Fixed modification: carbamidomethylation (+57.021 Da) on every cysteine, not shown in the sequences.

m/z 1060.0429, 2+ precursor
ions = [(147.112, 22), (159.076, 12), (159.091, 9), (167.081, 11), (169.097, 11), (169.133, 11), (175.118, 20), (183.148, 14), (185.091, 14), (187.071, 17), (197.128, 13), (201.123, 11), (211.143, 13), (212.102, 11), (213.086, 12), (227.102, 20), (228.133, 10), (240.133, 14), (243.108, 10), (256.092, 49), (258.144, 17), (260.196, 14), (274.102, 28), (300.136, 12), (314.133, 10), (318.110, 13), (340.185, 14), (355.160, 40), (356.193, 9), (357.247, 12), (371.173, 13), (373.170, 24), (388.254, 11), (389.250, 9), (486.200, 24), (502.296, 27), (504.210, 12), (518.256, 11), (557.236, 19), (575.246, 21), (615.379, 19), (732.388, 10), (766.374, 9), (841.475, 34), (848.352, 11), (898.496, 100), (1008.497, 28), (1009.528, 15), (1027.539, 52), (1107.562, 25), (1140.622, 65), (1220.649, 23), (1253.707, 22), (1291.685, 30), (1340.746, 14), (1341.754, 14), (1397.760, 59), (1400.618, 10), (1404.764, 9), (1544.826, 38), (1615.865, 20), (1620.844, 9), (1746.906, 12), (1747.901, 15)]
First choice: DASVMAFGSILEGPELNQLK
Posterior probability: 0.99
Chemical formula: C93H151N23O31S | Calculated mass: 2118.0667 Da | Explained intensity: 71% | Bond coverage: 17 of 19 | Source protein: Karyopherin (importin) beta 1 (KPNB1, A0A671W630) | Protein positions: 398-417 | Species: Sparus aurata | Residues whose order the peaks leave open: D1-A2, P14-E15
Annotation: y1 = 147.112, a2 = 159.076, b2 = 187.071, internal-SI = 201.123, internal-PE = 227.102, internal-LN = 228.133, internal-ASV-H2O = 240.133, internal-NQ = 243.108, b3-H2O = 256.092, internal-ASV = 258.144, y2 = 260.196, b3 = 274.102, internal-PEL = 340.185, b4-H2O = 355.160, internal-LNQ = 356.193, b4 = 373.170, y3 = 388.254, b5-H2O = 486.200, y4 = 502.296, b5 = 504.210, b6-H2O = 557.236, b6 = 575.246, y5 = 615.379, y7 = 841.475, b9-H2O = 848.352, y8 = 898.496, y9-H2O = 1009.528, y9 = 1027.539, y10 = 1140.622, y11 = 1253.707, y12 = 1340.746, y12 M+1 = 1341.754, y13 = 1397.760, y14 = 1544.826, y15 = 1615.865, y16 = 1746.906, y16 M+1 = 1747.901

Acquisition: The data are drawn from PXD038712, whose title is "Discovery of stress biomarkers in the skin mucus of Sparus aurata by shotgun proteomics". The biological source of the sample is Sparus aurata. Peptides were produced with trypsin as the protease. The instrument used was Q Exactive.